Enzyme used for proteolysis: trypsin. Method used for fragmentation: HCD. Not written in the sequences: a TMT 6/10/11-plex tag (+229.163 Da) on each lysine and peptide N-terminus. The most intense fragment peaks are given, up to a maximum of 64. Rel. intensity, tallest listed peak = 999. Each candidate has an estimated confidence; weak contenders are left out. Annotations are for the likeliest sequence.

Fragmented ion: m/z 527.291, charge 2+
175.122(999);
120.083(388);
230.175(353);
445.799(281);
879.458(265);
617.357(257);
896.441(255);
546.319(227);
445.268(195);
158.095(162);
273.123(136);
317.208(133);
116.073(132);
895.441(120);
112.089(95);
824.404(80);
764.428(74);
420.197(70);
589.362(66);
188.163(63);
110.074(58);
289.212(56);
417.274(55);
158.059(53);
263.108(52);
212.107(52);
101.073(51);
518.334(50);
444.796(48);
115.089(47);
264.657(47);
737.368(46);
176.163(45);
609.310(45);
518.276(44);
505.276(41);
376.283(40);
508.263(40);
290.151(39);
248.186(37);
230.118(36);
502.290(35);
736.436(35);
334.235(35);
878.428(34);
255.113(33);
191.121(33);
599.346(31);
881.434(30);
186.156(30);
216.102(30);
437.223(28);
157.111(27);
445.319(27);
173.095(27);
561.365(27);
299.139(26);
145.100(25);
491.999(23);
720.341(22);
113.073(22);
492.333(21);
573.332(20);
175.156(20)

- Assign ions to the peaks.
  y1 = 175.122; y2 = 290.151; y3 = 437.223; y4 = 508.263; y5 = 609.310; y6 = 737.368; b1 = 317.208; b2 = 445.268; b3 = 546.319; b4 = 617.357; b5 = 764.428; b6 = 879.458; y1-H2O = 157.111; y1-NH3 = 158.095; y2-NH3 = 273.123; y3-NH3 = 420.197; y6-NH3 = 720.341; b4-H2O = 599.346; a1 = 289.212; a2 = 417.274; a4 = 589.362; a5 = 736.436; internal TA-CO = 145.100; internal TA = 173.095; internal QT-H2O = 212.107; internal QT = 230.118; internal FD = 263.108; imm(Q) = 101.073; imm(R-NH3) = 112.089; imm(F) = 120.083; intact tag = 230.175

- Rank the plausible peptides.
  SQTAFDR
Confidence: good

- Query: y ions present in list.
  y1, y2, y3, y4, y5 and y6.

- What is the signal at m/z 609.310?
  m/z 609.310: y5, the last 5 residues (TAFDR), charge 1+.

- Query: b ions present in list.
  b1, b2, b3, b4, b5 and b6.